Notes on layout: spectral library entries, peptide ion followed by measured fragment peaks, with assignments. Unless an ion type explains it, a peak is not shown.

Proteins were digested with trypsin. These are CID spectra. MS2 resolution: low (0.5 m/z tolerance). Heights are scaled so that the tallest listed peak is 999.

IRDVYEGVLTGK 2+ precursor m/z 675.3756
1204.64 ... 96 "b11+ iso1"
1203.62 ... 306 "b11+"
1147.43 ... 213 "b10+ iso1"
1146.53 ... 501 "b10+"
1128.50 ... 143 "b10-H2O+"
1081.38 ... 59 "y10+ iso1"
1080.48 ... 258 "y10+"
1062.53 ... 123 "y10-H2O+"
1046.51 ... 326 "b9+ iso1"
1045.49 ... 999 "b9+"
1017.51 ... 177 "a9+"
965.43 ... 210 "y9+"
933.53 ... 356 "b8+ iso1"
932.40 ... 767 "b8+"
904.42 ... 153 "a8+"
866.45 ... 81 "y8+"
833.36 ... 156 "b7+"
777.40 ... 226 "b6+ iso1"
776.35 ... 661 "b6+"
686.27 ... 36 "y7-NH3+"
666.42 ... 774 "precursor-H2O++"
575.35 ... 57 "y6+ iso1"
574.31 ... 568 "y6+"
484.35 ... 67 "b4+"
467.20 ... 52 "b4-NH3+"
419.34 ... 39 "y4+ iso1"
418.20 ... 312 "y4+"
417.24 ... 116 "b7++"
400.15 ... 38 "y4-H2O+"
386.35 ... 36 "b3+ iso1"
385.26 ... 139 "b3+"
305.16 ... 195 "y3+"
270.16 ... 71 "b2+"
253.25 ... 152 "b2-NH3+"
204.11 ... 67 "y2+"
ID confidence: 0.99

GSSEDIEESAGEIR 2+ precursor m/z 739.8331
1305.58 ... 74 "b13+ iso1"
1304.53 ... 111 "b13+"
1286.61 ... 40 "b13-H2O+"
1192.59 ... 69 "b12+ iso1"
1191.47 ... 143 "b12+"
1173.47 ... 72 "b12-H2O+"
1119.66 ... 74 "y10+ iso1"
1118.59 ... 188 "y10+"
1063.48 ... 32 "b11+ iso1"
1062.52 ... 73 "b11+"
1006.50 ... 53 "b10+ iso1"
1005.46 ... 177 "b10+"
1004.52 ... 56 "y9+ iso1"
1003.57 ... 252 "y9+"
935.50 ... 34 "b9+ iso1"
934.45 ... 87 "b9+"
916.31 ... 40 "b9-H2O+"
891.45 ... 200 "y8+ iso1"
890.45 ... 999 "y8+"
872.46 ... 68 "y8-H2O+"
848.41 ... 39 "b8+ iso1"
847.35 ... 204 "b8+"
829.31 ... 110 "b8-H2O+"
762.43 ... 92 "y7+ iso1"
761.44 ... 477 "y7+"
730.85 ... 63 "precursor-H2O++"
718.35 ... 186 "b7+"
700.37 ... 128 "b7-H2O+"
667.82 ... 87 "y12++"
658.89 ... 156 "y12-H2O++"
633.41 ... 83 "y6+ iso1"
632.40 ... 467 "y6+"
624.42 ... 59 "y11++"
589.28 ... 262 "b6+"
571.19 ... 163 "b6-H2O+"
561.38 ... 29 "a6+"
545.34 ... 266 "y5+"
476.20 ... 72 "b5+"
475.25 ... 32 "y4+ iso1"
474.28 ... 396 "y4+"
458.28 ... 57 "b5-H2O+"
417.24 ... 124 "y3+"
288.17 ... 138 "y2+"
ID confidence: 0.99

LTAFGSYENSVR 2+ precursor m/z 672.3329
1130.58 ... 105 "y10+ iso1"
1129.62 ... 316 "y10+"
1059.61 ... 159 "y9+ iso1"
1058.56 ... 418 "y9+"
912.61 ... 304 "y8+ iso1"
911.50 ... 999 "y8+"
855.54 ... 126 "y7+ iso1"
854.48 ... 325 "y7+"
851.52 ... 87 "b8-H2O+"
768.46 ... 90 "y6+ iso1"
767.46 ... 329 "y6+"
722.53 ... 85 "b7-H2O+"
663.22 ... 794 "precursor-H2O++"
605.38 ... 74 "y5+ iso1"
604.40 ... 210 "y5+"
565.41 ... 563 "y10++"
559.46 ... 120 "b6-H2O+"
530.05 ... 188 "y9++"
475.40 ... 153 "y4+"
472.37 ... 57 "b5-H2O+"
433.43 ... 76 "b4+"
405.29 ... 160 "a4+"
268.14 ... 186 "b3-H2O+"
ID confidence: 0.99

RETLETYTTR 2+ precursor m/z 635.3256
1114.56 ... 68 "y9+ iso1"
1113.59 ... 200 "y9+"
1095.57 ... 137 "b9+"
1077.56 ... 69 "b9-H2O+"
994.66 ... 115 "b8+"
985.64 ... 113 "y8+ iso1"
984.60 ... 175 "y8+"
893.51 ... 125 "b7+"
883.50 ... 86 "y7+"
770.48 ... 80 "y6+"
641.37 ... 112 "y5+"
629.35 ... 86 "b5+"
626.04 ... 999 "precursor-H2O++"
612.44 ... 147 "b5-NH3+"
601.42 ... 109 "a5+"
522.30 ... 426 "y4-H2O+"
500.41 ... 96 "b4+"
ID confidence: 0.99